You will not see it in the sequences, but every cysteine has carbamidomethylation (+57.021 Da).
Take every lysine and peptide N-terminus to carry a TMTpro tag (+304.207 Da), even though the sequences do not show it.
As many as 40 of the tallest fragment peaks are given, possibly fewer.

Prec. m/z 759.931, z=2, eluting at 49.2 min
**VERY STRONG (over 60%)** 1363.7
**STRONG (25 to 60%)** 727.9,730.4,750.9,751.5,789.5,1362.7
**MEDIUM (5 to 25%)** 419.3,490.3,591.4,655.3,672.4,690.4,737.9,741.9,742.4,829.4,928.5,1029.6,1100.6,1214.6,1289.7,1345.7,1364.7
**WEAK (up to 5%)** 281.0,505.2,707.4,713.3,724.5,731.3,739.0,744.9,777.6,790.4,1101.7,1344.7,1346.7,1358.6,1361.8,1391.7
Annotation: 730.4: y8+ | 829.4: y9+ | 928.5: y10+ | 1029.6: y11+ | 1100.6: y12+ | 419.3: b1+ | 490.3: b2+ | 591.4: b3+ | 690.4: b4+ | 789.5: b5+ | 1344.7: b12+ | 713.3: y8-NH3+ | 672.4: b4-H2O+ | 750.9: precursor-H2O++ | 731.3: y8+ isotope | 790.4: b5+ isotope | 1101.7: y12+ isotope
Likeliest peptide: NATVVPSSAGVGR
Probability correct: 99%
Elemental formula: C58[13C]7H112N18[15N]2O21 | Monoisotopic mass: 1517.8486 Da | Bond coverage: 6 of 12 | From protein: Alpha-1,2-mannosidase (KY5_6162c, A0A291QH95) | Location: 809-821 | Protein's organism: Streptomyces formicae | Order not fixed by the main ion series: P6-G12

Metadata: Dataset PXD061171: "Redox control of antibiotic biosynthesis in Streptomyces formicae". The sample was prepared from Streptomyces formicae. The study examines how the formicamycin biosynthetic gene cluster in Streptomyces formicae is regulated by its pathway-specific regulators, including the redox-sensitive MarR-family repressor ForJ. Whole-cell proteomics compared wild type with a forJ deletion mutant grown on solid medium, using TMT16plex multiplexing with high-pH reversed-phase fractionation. Conditions of this sample: material: whole-cell biomass; medium: SFM agar; time: 5 days growth. Cleavage enzyme: trypsin. Mass spectrometer: Orbitrap Eclipse. Fragmentation method: CID. Expect fragment mass errors of up to 0.5 m/z.